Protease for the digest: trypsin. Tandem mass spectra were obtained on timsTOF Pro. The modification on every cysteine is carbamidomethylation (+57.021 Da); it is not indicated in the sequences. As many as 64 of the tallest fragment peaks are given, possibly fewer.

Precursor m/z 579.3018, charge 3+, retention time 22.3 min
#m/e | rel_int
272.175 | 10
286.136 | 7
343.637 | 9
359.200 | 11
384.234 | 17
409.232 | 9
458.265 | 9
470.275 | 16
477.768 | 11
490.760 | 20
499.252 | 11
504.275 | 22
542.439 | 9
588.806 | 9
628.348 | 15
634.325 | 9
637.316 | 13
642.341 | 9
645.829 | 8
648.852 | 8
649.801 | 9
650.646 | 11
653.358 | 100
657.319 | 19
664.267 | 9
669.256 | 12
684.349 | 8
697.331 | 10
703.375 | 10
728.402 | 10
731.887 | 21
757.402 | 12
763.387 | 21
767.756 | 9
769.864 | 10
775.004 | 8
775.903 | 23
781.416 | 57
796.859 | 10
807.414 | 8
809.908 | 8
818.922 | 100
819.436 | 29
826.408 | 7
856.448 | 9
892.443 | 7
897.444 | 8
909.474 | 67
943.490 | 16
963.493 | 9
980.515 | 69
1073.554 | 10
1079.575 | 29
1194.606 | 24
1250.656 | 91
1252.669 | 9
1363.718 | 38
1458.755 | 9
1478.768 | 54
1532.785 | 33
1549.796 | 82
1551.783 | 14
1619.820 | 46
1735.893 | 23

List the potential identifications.
VSADLGNVAQQPFHPR
Assignment confidence: 99%

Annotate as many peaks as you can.
272.175	y2
409.232	y3
490.760	y8^2+
588.806	y10-17^2+
653.358	y5
657.319	b7
781.416	y6
809.908	y15-18^2+
818.922	y15^2+
892.443	y7-17
909.474	y7
963.493	y8-17
980.515	y8
1079.575	y9
1250.656	y11
1363.718	y12
1478.768	y13
1532.785	y14-17
1549.796	y14
1619.820	y15-17
1735.893	parent